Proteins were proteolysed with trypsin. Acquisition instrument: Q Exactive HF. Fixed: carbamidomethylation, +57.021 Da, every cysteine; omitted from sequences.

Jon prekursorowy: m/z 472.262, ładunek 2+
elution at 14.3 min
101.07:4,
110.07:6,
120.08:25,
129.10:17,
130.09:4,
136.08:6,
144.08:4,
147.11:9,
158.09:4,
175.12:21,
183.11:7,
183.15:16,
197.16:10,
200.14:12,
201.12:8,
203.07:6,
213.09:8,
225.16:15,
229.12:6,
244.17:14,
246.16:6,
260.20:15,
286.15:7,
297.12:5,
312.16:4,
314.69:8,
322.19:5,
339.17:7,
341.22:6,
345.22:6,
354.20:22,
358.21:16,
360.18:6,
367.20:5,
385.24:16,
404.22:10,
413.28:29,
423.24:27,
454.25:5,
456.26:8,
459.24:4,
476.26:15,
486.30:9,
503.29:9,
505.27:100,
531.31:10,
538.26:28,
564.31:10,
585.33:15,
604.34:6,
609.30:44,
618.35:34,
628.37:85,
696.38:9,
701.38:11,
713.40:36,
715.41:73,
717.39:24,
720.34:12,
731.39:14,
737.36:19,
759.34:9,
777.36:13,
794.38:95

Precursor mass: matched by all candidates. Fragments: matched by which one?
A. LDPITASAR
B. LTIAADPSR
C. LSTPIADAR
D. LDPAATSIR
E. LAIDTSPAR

Choice A, LDPITASAR.

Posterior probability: 99%
Ions assigned: 175.12 (y1+ +R), 246.16 (y2+ +A), 404.22 (y4+ +AS), 505.27 (y5+ +T), 715.41 (y7+ +PI), 358.21 (y7++), 229.12 (b2+ +LD), 158.09 (y1-NH3+), 201.12 (a2+)